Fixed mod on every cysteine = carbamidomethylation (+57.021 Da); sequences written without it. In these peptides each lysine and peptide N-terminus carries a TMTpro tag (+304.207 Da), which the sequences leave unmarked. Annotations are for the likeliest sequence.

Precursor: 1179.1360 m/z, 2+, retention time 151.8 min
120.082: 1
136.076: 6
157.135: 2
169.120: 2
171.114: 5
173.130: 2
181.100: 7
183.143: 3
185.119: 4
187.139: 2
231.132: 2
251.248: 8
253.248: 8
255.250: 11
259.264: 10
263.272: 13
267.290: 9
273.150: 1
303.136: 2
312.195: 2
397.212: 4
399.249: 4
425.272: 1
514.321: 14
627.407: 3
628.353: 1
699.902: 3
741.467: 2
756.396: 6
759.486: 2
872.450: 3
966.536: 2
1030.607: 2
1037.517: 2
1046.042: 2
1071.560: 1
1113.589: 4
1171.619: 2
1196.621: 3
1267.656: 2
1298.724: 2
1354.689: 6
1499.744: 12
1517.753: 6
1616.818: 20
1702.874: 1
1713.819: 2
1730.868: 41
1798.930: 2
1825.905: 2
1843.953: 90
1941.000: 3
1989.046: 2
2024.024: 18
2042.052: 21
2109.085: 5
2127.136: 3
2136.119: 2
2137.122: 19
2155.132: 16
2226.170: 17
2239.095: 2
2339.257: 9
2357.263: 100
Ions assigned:
514.321,y5
627.407,y6
756.396,b4
966.536,b6
1196.621,b8
1267.656,b9
1354.689,b10
1517.753,b11
1616.818,b12
1730.868,b13
1843.953,b14
1941.000,b15
2042.052,b16
2155.132,b17
2226.170,b18
1113.589,b18²⁺
1499.744,b11-H2O
2024.024,b16-H2O
2137.122,b17-H2O
1702.874,a13
2127.136,a17
2357.263,p
425.272,internal LPTI
136.076,imm. Y
Best match: ADHQPLTEASYVNLPTIAL (very strong)
Chemical formula: C100[13C]7H170N24[15N]2O33 | Error: -1.0 ppm | Matched intensity: 73% | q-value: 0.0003 | Specificity: one end was not made by the enzyme

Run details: Taxon: Cricetulus griseus. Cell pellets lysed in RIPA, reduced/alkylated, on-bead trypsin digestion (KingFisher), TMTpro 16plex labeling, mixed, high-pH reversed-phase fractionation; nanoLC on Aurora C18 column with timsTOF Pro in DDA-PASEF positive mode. The sample: run type: fraction series; strain: CHO-K1 GS; material: cells; extract: tryptic peptides, high pH reversed-phase fraction; fraction: fraction 3. Digestion protease: trypsin. Acquired on timsTOF Pro.